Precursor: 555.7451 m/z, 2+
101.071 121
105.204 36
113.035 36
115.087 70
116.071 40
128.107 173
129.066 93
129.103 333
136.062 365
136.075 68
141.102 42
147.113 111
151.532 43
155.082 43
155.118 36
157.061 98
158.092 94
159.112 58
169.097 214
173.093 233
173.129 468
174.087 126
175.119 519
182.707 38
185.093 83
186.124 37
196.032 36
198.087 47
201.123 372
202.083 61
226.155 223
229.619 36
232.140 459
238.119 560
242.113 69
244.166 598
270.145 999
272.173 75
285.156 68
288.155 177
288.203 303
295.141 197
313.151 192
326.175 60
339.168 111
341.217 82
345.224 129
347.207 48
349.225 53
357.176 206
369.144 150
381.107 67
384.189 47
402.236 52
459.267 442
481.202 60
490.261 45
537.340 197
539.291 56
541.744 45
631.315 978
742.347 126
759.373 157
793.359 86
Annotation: 175.119 y1 | 347.207 y3 | 742.347 y6 | 369.144 b3 | 158.092 y1-NH3 | 101.071 Imm-Q
Proposed peptide: (pyro)-QQEEEHTAR 0.80
Observed mass: 1109.476 Da

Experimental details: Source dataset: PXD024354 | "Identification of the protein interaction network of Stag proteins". The sample under study is from Homo sapiens. Cleaved with trypsin. The measurements were made on Q Exactive. Charge deconvolution was applied to those fragments whose charge was readable.